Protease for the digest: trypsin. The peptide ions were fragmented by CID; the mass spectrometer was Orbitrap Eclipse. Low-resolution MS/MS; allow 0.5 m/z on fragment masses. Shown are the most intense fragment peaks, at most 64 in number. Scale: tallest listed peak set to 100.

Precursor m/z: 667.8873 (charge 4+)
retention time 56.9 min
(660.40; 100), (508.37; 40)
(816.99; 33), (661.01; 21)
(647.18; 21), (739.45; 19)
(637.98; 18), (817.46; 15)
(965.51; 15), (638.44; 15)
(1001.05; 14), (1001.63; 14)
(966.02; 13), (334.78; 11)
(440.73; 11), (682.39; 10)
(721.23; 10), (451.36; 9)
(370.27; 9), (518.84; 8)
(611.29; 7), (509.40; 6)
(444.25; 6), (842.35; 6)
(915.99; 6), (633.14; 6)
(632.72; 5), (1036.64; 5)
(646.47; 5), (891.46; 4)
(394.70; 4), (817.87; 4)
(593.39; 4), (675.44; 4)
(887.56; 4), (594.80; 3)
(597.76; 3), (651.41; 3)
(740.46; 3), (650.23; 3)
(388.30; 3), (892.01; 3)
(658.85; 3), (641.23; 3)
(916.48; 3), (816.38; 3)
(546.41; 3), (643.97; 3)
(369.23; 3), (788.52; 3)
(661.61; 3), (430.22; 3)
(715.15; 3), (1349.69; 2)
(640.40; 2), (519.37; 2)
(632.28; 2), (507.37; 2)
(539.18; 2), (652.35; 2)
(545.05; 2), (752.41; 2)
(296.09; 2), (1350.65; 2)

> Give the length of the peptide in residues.
It contains 18 residues.

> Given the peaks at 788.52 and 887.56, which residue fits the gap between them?
For a gap of 99.04, the match is valine (V), with residue mass 99.07.

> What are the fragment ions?
334.78,y3 2+
370.27,y4 2+
451.36,y1
508.37,y2
509.40,y2 iso1
518.84,y7 2+
546.41,b3
647.18,y13 3+
660.40,b8 2+
675.44,y10 2+
739.45,y4
740.46,y4 iso1
752.41,b10 2+
788.52,b6
816.99,b11 2+
887.56,b7
891.46,y11 2+
915.99,b13 2+
965.51,b14 2+
1001.05,b15 2+
1036.64,y7
1349.69,y10
1350.65,y10 iso1

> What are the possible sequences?
(tmtpro)-VAAGQGVK(tmtpro)PSEPTVAC(cam)GK(tmtpro) (confidence 0.99)

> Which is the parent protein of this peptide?
Protein translocase subunit SecD (secD, A0A291Q484), residues 238 to 255.

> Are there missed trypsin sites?
The peptide contains none.